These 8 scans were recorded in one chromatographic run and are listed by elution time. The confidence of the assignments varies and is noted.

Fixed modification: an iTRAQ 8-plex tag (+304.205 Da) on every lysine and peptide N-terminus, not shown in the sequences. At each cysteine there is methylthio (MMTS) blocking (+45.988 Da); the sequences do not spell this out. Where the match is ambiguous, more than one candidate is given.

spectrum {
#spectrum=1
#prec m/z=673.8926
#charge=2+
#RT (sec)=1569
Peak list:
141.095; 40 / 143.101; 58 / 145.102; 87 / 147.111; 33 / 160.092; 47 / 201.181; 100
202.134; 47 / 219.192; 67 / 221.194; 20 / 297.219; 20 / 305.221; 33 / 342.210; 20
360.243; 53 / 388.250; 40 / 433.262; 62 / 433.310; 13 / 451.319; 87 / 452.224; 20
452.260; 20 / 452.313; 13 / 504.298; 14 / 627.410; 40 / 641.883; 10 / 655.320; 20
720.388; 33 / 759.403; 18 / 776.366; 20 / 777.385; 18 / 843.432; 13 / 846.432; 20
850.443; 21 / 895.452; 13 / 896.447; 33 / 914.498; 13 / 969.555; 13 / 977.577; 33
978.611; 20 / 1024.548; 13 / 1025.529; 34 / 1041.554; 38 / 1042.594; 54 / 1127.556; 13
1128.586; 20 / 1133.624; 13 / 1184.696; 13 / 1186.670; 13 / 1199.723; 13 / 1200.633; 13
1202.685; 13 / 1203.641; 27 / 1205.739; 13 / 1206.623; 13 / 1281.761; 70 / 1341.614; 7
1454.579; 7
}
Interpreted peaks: none
ID: no peptide assigned

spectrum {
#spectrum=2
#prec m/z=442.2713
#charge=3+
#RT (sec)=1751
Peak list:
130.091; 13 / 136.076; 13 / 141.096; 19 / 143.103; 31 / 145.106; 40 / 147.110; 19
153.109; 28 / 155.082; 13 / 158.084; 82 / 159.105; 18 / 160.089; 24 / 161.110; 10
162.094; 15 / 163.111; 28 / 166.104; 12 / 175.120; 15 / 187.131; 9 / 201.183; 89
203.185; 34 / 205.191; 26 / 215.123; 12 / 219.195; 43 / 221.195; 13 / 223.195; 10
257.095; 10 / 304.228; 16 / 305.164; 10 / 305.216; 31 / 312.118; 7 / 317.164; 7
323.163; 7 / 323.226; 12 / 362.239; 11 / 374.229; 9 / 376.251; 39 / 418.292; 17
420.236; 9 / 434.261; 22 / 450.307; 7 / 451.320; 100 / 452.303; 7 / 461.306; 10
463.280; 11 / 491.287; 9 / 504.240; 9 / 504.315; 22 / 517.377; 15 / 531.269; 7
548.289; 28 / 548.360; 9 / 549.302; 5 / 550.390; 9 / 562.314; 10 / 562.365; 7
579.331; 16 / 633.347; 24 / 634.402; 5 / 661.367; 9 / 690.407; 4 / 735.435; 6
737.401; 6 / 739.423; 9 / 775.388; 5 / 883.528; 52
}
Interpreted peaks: none
ID: unidentified

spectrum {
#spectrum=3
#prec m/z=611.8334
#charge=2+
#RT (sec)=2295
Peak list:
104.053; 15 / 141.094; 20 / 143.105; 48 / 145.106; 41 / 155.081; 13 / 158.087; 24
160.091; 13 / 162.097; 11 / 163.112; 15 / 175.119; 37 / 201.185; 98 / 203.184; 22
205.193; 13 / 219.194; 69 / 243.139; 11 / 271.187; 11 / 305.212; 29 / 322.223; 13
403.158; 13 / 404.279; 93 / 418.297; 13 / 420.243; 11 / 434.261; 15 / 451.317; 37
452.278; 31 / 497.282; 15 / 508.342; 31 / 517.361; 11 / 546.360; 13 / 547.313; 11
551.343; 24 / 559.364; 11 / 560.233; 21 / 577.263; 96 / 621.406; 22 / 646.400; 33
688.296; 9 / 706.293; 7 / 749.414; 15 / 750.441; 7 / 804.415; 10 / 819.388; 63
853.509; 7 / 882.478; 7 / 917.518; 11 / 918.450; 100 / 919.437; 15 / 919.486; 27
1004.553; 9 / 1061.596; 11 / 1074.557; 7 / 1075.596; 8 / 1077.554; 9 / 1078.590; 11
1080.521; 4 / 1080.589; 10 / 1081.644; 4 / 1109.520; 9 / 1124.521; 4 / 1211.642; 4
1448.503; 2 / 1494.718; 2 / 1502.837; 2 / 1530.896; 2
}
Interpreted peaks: none
ID: no peptide assigned

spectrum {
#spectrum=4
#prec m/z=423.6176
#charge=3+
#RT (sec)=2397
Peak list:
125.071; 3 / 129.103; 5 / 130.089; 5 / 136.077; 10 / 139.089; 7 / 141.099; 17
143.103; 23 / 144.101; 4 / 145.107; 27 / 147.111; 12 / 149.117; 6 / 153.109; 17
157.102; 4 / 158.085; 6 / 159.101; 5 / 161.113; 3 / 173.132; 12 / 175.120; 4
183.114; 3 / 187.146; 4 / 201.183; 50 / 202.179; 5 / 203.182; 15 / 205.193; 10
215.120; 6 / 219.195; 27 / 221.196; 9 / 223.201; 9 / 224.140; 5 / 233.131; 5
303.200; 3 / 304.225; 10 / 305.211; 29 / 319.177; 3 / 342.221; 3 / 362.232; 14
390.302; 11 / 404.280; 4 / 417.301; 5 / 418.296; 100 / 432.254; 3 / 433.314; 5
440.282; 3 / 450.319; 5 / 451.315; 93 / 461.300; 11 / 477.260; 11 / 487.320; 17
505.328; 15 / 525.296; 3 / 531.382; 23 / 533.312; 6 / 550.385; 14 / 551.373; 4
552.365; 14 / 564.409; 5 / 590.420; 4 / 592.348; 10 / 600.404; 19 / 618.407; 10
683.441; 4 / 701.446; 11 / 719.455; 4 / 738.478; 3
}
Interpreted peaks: none
ID: none found

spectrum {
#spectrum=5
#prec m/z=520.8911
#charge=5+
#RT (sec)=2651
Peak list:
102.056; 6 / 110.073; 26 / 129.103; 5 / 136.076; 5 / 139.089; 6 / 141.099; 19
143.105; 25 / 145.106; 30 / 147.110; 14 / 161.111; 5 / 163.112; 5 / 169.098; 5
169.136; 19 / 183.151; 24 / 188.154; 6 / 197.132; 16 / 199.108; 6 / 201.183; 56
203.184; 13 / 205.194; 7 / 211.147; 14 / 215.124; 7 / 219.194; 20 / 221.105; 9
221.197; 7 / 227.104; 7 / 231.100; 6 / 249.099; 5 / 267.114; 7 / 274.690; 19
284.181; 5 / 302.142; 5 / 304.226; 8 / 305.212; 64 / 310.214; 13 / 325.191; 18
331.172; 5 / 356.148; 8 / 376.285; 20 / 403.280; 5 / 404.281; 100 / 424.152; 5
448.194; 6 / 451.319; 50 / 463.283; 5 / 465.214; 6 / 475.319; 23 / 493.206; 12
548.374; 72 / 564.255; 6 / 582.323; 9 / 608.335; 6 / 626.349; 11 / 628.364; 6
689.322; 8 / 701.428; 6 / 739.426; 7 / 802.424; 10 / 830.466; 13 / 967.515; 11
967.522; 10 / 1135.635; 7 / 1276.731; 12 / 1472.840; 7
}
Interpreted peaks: none
ID: not identified

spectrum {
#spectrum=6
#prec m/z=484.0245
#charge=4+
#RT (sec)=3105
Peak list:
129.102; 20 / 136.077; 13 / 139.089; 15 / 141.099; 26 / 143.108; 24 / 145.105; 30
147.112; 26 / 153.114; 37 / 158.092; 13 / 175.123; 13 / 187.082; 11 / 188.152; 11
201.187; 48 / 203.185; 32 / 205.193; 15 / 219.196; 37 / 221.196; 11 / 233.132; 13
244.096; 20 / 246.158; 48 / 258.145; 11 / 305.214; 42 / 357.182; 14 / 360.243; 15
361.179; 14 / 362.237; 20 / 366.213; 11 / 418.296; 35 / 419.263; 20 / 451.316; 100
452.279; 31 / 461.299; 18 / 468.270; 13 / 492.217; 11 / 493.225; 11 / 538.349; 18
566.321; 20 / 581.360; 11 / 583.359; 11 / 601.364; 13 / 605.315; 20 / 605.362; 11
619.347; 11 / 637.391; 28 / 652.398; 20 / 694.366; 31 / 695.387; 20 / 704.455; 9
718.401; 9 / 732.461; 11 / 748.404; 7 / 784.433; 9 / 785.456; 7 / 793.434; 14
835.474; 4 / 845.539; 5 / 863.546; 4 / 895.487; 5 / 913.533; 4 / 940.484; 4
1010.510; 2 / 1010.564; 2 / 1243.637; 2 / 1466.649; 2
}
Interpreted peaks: none
ID: none found

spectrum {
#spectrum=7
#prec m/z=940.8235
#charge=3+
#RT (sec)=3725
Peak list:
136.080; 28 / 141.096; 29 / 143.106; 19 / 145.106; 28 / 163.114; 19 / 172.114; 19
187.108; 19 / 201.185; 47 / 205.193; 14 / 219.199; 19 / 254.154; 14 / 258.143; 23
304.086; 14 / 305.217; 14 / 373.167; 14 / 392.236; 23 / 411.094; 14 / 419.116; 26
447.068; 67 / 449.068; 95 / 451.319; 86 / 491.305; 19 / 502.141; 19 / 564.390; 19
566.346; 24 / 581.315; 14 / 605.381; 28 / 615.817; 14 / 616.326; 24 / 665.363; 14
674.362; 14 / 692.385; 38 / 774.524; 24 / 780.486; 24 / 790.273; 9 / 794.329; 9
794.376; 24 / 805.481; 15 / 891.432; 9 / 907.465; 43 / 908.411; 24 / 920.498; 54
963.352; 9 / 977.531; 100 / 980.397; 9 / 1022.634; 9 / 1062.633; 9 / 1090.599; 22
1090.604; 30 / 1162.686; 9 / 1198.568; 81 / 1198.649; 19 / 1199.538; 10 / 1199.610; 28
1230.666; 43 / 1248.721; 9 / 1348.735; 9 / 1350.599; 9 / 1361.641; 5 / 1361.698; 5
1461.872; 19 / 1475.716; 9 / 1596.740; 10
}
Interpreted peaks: none
ID: no reliable match

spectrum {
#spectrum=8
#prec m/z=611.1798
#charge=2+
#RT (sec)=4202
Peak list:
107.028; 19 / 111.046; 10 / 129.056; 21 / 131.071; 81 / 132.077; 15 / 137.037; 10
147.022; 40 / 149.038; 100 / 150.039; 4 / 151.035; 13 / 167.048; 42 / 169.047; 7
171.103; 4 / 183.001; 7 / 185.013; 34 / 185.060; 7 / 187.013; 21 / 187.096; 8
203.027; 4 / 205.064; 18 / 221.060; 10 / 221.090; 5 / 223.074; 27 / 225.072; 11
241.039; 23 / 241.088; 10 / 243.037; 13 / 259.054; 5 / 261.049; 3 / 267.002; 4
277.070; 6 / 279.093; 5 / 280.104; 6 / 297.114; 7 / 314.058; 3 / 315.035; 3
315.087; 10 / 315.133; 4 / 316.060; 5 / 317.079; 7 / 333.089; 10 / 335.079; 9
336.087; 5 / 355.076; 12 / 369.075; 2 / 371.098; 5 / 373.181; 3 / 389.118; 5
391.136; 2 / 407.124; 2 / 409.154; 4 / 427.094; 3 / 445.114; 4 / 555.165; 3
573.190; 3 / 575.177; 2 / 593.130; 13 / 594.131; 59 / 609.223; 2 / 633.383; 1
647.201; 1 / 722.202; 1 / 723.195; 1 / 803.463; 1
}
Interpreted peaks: none
ID: no peptide assigned

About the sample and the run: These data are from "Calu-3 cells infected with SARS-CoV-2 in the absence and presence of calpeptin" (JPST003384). The sample under study is from Homo sapiens. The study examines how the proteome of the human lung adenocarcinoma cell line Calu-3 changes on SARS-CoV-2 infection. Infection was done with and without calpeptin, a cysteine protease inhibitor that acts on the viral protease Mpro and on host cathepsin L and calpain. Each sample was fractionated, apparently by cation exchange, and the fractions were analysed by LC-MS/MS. Recorded for this sample: strain: Calu-3; material: cells. Proteins were proteolysed with trypsin. The instrument used was TripleTOF 5600.